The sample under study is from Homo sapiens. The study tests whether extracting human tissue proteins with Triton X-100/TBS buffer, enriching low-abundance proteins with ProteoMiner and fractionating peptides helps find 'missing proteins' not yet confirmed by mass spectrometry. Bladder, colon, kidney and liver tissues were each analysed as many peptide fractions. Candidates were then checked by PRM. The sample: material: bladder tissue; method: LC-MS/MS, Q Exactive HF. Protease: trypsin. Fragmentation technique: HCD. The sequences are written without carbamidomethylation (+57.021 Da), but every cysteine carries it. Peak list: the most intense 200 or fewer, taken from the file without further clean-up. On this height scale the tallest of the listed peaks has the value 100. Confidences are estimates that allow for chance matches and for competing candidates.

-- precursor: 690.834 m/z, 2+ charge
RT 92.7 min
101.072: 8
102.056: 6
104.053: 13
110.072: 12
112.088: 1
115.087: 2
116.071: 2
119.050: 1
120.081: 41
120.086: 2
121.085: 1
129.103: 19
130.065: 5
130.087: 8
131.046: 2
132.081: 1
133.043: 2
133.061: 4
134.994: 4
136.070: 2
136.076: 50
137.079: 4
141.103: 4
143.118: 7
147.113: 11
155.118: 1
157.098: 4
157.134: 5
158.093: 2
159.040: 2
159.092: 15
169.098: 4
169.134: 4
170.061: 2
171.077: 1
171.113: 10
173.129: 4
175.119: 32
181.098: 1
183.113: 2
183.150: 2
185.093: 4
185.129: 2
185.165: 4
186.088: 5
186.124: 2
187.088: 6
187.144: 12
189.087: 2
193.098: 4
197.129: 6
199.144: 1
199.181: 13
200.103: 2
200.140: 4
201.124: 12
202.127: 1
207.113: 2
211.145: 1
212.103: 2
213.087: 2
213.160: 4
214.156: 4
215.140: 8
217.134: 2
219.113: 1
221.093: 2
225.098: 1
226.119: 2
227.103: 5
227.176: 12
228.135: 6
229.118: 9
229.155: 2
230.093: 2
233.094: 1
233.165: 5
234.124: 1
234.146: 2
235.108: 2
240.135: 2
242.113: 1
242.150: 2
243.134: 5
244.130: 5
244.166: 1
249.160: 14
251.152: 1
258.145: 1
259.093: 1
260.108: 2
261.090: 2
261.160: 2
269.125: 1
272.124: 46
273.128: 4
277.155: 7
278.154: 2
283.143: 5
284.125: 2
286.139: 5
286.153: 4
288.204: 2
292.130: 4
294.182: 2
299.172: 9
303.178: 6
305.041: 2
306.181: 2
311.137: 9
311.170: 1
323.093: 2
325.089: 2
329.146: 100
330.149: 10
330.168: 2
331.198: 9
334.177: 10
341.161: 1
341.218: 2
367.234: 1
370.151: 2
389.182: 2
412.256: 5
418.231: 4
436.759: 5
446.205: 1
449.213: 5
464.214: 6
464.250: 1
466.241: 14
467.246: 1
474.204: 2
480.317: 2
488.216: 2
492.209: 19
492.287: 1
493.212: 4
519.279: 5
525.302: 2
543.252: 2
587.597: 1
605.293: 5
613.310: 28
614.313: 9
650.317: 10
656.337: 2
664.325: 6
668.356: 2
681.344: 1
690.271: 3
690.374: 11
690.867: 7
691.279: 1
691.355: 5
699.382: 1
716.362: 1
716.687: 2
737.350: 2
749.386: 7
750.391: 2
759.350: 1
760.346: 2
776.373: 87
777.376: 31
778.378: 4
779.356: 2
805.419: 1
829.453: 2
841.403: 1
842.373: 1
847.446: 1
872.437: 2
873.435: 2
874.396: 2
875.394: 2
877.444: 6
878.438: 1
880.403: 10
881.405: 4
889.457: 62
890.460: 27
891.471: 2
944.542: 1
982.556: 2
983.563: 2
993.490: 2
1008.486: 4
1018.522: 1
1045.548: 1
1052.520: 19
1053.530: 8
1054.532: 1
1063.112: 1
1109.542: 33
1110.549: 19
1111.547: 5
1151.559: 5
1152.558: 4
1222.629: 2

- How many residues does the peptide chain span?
  Residues: 10.

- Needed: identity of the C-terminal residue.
  Arginine (R)

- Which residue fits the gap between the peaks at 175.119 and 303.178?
  The gap is 128.059, which matches glutamine (Q), residue mass 128.059.

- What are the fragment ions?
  [(175.119, "y1+ +R"), (303.178, "y2+ +Q"), (466.241, "y3+ +Y"), (613.310, "y4+ +F"), (776.373, "y5+ +Y"), (889.457, "y6+ +I"), (1052.520, "y7+ +Y"), (1109.542, "y8+ +G"), (1222.629, "y9+ +L"), (159.040, "b1+ +[+43.0058]-D"), (272.124, "b2+ +L"), (329.146, "b3+ +G"), (492.209, "b4+ +Y"), (605.293, "b5+ +I"), (158.093, "y1-NH3+"), (286.153, "y2-NH3+"), (449.213, "y3-NH3+"), (759.350, "y5-NH3+"), (872.437, "y6-NH3+"), (311.137, "b3-H2O+"), (474.204, "b4-H2O+"), (131.046, "a1+"), (244.130, "a2+"), (464.214, "a4+"), (143.118, "internal-LG-CO"), (171.113, "internal-LG"), (193.098, "internal-GY-CO"), (221.093, "internal-GY"), (249.160, "internal-YI-CO"), (277.155, "internal-YI"), (292.130, "internal-YQ"), (334.177, "internal-LGY"), (101.072, "imm. Q"), (112.088, "imm. R-NH3"), (120.081, "imm. F"), (136.076, "imm. Y"), (121.085, "imm. F M+1"), (137.079, "imm. Y M+1"), (273.128, "b2+ M+1"), (330.149, "b3+ M+1"), (467.246, "y3+ M+1"), (493.212, "b4+ M+1"), (614.313, "y4+ M+1"), (777.376, "y5+ M+1"), (778.378, "y5+ M+2"), (873.435, "y6-NH3+ M+1"), (890.460, "y6+ M+1"), (891.471, "y6+ M+2"), (1053.530, "y7+ M+1"), (1054.532, "y7+ M+2"), (1110.549, "y8+ M+1"), (1111.547, "y8+ M+2")]

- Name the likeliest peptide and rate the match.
  [+43.0058]-DLGYIYFYQR (confident)

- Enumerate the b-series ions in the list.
  b1, b2, b3, b4 and b5.

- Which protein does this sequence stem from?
  Ubiquitin carboxyl-terminal hydrolase 5 (USP5, P45974), residues 846 to 855.

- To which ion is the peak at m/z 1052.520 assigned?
  Ion y7+ is the peak at m/z 1052.520: the last 7 residues (YIYFYQR), charge 1+.